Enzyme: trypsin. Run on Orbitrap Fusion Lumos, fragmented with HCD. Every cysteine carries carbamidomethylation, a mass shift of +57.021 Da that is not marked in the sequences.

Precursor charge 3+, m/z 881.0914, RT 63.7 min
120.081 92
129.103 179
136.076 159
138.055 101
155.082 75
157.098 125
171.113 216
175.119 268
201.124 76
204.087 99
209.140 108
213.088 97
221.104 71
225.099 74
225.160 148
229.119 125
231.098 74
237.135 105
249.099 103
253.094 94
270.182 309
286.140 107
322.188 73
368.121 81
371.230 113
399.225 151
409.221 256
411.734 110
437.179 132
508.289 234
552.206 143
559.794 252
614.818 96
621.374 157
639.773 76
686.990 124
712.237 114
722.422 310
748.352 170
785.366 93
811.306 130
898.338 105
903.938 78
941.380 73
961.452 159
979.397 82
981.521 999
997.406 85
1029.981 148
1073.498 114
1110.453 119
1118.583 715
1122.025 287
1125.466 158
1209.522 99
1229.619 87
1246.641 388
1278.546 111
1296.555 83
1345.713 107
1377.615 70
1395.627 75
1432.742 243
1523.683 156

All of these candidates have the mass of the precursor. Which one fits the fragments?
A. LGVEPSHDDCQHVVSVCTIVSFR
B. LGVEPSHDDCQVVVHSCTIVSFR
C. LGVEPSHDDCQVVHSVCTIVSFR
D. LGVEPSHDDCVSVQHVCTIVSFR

Answer: D (LGVEPSHDDCVSVQHVCTIVSFR). Count of matched b and y ions: 16 for A, 15 for B, 16 for C and 25 for D.

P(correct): 0.99
Matched peaks:
120.081	imm. F
129.103	int(GV-CO)
157.098	int(GV)
171.113	b2
175.119	y1
201.124	int(VE-CO)
209.140	int(HV-CO)
225.099	int(SH)
229.119	int(VE)
237.135	int(HV)
253.094	int(HD)
270.182	b3
286.140	int(GVE)
322.188	y2
368.121	int(HDD)
371.230	a4
399.225	b4
409.221	y3
437.179	int(PSHD)
508.289	y4
552.206	int(PSHDD)
559.794	y9++
614.818	y10-H2O++
621.374	y5
639.773	b12-H2O++
712.237	int(PSHDDC)
722.422	y6
903.938	y15++
961.452	y16++
981.521	y8
1029.981	y17++
1073.498	y18++
1110.453	b10
1118.583	y9
1122.025	y19++
1209.522	b11
1229.619	y10-NH3
1246.641	y10
1278.546	b12-H2O
1296.555	b12
1345.713	y11
1377.615	b13-H2O
1395.627	b13
1432.742	y12
1523.683	b14